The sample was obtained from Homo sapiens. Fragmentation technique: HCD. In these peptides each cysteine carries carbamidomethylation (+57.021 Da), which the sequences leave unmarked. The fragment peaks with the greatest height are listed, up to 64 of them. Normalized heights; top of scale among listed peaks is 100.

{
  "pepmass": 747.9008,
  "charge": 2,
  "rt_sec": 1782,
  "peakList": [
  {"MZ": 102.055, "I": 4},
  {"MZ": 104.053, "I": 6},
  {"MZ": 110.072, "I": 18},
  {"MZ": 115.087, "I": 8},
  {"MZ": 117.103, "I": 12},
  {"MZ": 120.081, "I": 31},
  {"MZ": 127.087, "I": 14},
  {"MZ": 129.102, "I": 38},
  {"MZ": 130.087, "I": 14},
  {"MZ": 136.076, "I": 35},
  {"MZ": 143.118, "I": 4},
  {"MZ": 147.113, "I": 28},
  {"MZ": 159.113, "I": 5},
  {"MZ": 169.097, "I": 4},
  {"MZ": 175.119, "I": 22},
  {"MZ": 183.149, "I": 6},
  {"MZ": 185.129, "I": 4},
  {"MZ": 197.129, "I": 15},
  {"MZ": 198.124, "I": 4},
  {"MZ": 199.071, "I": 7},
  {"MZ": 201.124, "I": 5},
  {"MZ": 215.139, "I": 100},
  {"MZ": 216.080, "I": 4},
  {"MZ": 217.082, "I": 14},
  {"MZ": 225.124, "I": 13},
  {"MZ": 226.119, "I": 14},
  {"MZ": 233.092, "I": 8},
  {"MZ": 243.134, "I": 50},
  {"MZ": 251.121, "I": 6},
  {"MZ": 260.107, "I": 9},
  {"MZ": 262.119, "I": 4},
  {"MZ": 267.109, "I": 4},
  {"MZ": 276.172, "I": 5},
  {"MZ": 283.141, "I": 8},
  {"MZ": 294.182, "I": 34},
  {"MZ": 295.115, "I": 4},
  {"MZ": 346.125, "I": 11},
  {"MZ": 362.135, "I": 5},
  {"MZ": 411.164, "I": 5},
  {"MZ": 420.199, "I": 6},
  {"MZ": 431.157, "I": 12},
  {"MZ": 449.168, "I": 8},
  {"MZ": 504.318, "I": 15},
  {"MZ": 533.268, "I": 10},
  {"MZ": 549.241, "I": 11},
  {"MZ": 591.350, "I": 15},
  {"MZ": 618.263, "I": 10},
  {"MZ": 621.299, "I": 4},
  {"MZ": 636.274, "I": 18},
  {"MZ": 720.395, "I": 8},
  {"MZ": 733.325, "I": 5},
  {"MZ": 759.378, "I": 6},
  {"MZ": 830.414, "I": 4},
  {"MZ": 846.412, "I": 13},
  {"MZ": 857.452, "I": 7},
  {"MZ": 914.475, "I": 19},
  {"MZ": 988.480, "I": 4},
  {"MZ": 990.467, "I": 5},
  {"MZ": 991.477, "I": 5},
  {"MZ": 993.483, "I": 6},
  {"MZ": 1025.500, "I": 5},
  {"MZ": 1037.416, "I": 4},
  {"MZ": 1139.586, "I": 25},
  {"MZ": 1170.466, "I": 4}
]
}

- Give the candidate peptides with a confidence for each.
  EILPQGHESPIFK
Conf.: 0.99

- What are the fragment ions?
  - y1, 147.11
- y2, 294.18
- y4, 504.32
- y5, 591.35
- y6, 720.40
- y7, 857.45
- y8, 914.48
- y10, 1139.59
- b2, 243.13
- b9, 991.48
- y1-H2O, 129.10
- y1-NH3, 130.09
- y2-H2O, 276.17
- y9-NH3, 1025.50
- b2-H2O, 225.12
- a1, 102.06
- a2, 215.14
- internal-PQ-CO, 198.12
- internal-ES-H2O, 199.07
- internal-ES, 217.08
- internal-PQ, 226.12
- internal-HE, 267.11
- internal-PQG, 283.14
- internal-GHES, 411.16
- internal-PQGH, 420.20
- internal-PQGHE, 549.24
- internal-PQGHES, 636.27
- imm. H, 110.07
- imm. F, 120.08

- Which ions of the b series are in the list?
  b2 and b9.

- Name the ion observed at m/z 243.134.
  m/z 243.134 is identified as b2, representing the first 2 residues (EI), charge 1+.